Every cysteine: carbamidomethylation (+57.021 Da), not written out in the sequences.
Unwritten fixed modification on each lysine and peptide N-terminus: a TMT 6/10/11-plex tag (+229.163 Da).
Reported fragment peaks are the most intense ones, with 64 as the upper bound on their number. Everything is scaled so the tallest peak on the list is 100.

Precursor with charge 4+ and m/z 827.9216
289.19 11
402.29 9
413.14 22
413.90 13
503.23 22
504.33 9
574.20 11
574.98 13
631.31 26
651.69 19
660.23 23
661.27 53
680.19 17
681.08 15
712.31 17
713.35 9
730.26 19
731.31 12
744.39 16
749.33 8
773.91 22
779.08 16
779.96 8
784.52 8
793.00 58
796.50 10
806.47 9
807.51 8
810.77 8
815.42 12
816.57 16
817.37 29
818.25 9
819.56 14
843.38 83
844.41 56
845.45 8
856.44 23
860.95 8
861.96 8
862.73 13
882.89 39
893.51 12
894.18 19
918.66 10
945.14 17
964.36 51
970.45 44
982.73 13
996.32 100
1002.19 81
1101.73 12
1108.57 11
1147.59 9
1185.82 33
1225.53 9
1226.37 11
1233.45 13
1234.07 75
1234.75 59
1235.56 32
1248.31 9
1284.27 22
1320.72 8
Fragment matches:
289.19	y2 +NR
402.29	y3 +L
503.23	y4 +T
631.31	y5 +Q
744.39	y6 +I
815.42	y7 +A
660.23	y11++
1234.07	y22++
730.26	b5
843.38	b6 +L
1108.57	b9 +PPA
661.27	b11++ +GR
882.89	b15++
1101.73	b19++
784.52	y21-H2O+++
712.31	b5-H2O
1147.59	b10-H2O
894.18	y24+++ or y15-NH3++
504.33	y4 isotope
844.41	b6 isotope
Best match: TPNSTLPPAGRPSEEPEPDYEAIQTLNR (confidence 99%)
Modifications: only the fixed ones
Molecular formula: C140[13C]4H227N38[15N]O50
Calculated monoisotopic mass: 3307.6524 Da
Precursor mass error: +1.5 ppm
Bond coverage: 13 of 27
Source protein: Phosphoprotein associated with glycosphingolipid-enriched microdomains 1 (PAG1, Q9NWQ8)
Protein positions: 368-395
Species: Homo sapiens

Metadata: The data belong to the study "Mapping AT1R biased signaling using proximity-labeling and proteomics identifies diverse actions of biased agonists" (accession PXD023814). Biological source: Homo sapiens. Sample details: material: cells (streptavidin-enriched proximity-labeled proteins); genotype: doxycycline-inducible AT1R-APEX overexpression; extract: biotin-streptavidin enrichment; method: TMT multiplexed labeling, Orbitrap. Peptides were generated by digestion with trypsin. Note that fragmentation was by CID. Fragment masses are of low resolution, good to about 0.5 m/z.